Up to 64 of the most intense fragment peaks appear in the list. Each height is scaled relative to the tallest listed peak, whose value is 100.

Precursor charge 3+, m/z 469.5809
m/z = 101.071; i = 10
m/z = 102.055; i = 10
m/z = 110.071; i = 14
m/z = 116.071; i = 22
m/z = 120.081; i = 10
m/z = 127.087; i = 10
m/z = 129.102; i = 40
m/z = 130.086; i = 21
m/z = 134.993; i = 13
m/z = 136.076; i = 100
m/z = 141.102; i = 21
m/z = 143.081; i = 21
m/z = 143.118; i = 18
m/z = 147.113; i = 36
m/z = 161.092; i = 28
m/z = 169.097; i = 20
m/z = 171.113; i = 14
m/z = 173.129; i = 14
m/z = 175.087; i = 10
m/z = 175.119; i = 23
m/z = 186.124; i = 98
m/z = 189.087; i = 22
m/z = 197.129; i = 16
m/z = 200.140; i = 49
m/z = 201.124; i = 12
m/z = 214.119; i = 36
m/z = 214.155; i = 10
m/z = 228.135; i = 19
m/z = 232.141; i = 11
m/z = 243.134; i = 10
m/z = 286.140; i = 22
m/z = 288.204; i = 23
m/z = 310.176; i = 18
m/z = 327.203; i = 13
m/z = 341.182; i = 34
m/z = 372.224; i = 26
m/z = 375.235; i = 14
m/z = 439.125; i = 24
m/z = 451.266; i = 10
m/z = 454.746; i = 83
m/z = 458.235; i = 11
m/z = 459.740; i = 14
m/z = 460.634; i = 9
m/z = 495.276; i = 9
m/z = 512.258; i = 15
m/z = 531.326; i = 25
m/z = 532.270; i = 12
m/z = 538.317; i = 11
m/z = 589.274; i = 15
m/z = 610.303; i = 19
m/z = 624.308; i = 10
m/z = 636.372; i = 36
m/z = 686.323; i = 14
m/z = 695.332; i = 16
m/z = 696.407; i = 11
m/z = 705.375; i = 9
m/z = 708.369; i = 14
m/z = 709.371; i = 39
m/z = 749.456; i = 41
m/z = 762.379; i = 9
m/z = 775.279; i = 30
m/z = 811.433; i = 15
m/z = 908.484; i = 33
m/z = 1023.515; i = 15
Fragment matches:
147.113	y1 +K
696.407	y6
811.433	y7 +D
908.484	y8 +P
454.746	y8++
1023.515	y9 +D
512.258	y9++
214.119	b2 +NV
129.102	y1-H2O
130.086	y1-NH3
186.124	a2
286.140	internal VAD
102.055	E immonium
110.071	H immonium
Sequence: NVVADPDIEHAVK 99%
Modified residues: none
Molecular formula: C61H99N17O21
Monoisotopic mass: 1405.7201 Da
Explained intensity: 31%
Backbone bonds with an ion: 6 of 12
Residues whose order the peaks leave open: N1-V2, V3-A4, I8-V12

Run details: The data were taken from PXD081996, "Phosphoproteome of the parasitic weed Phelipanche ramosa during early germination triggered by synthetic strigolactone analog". Sample conditions: organism: Phelipanche ramosa; material: seeds. Digested with trypsin. Instrument used: Orbitrap Exploris 240. Fragmentation used: HCD.